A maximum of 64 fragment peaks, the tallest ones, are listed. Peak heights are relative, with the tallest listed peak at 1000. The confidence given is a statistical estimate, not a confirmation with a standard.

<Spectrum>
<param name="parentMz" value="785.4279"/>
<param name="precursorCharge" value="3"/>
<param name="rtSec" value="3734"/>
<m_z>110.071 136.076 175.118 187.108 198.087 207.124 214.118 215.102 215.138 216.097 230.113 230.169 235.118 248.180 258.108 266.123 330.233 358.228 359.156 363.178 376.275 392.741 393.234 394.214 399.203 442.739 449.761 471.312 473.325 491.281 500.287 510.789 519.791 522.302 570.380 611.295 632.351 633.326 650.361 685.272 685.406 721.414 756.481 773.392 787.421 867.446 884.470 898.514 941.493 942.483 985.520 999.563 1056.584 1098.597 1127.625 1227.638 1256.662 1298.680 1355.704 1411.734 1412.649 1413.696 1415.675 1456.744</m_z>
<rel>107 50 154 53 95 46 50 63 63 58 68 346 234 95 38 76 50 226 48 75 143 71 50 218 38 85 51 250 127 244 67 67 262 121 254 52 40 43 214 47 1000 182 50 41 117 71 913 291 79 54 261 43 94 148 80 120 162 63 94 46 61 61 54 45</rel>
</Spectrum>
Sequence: (tmt)-QLVDVNTGAELTPHQTFVR, very high
Elemental formula: C101[13C]4H169N28[15N]O32
Precursor mass error: +1.1 ppm
Backbone bonds with an ion: 15 of 18
Observed mass: 2353.262 Da
Specificity: one end was not made by the enzyme
Peaks accounted for: [(110.071, "imm H"), (175.118, "y1"), (187.108, "internal VD-CO"), (198.087, "internal NT-H2O"), (207.124, "internal PH-CO"), (214.118, "internal VN"), (215.102, "internal VD"), (215.138, "internal LT"), (216.097, "internal NT"), (230.113, "internal QT"), (230.169, "cleaved tag"), (235.118, "internal PH"), (258.108, "internal GAE"), (266.123, "internal HQ"), (330.233, "a1"), (358.228, "b1"), (359.156, "internal TGAE"), (363.178, "internal PHQ"), (394.214, "y6²⁺"), (442.739, "y7²⁺"), (471.312, "b2"), (522.302, "y4"), (570.380, "b3"), (611.295, "internal PHQTF"), (632.351, "y5-H2O"), (633.326, "y5-NH3"), (650.361, "y5"), (685.406, "b4"), (787.421, "y6"), (867.446, "y7-NH3"), (884.470, "y7"), (898.514, "b6"), (942.483, "y17²⁺"), (985.520, "y8"), (999.563, "b7"), (1056.584, "b8"), (1098.597, "y9"), (1127.625, "b9"), (1227.638, "y10"), (1256.662, "b10"), (1298.680, "y11"), (1355.704, "y12"), (1456.744, "y13")]

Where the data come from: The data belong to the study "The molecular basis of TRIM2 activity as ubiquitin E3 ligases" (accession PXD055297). The study covers Homo sapiens and Mus musculus. Lysis, reduction/alkylation, SP3 trypsin digestion, TMT isobaric labelling, pooling, offline high pH reversed-phase fractionation; nanoLC C18 with DDA on Orbitrap Fusion Lumos, positive mode. Sample conditions: method: TMT isobaric labelling, high pH reversed-phase fractionation, nanoLC-MS/MS DDA; fraction: fraction 11. For digestion, trypsin was used. How were the ions fragmented? By HCD.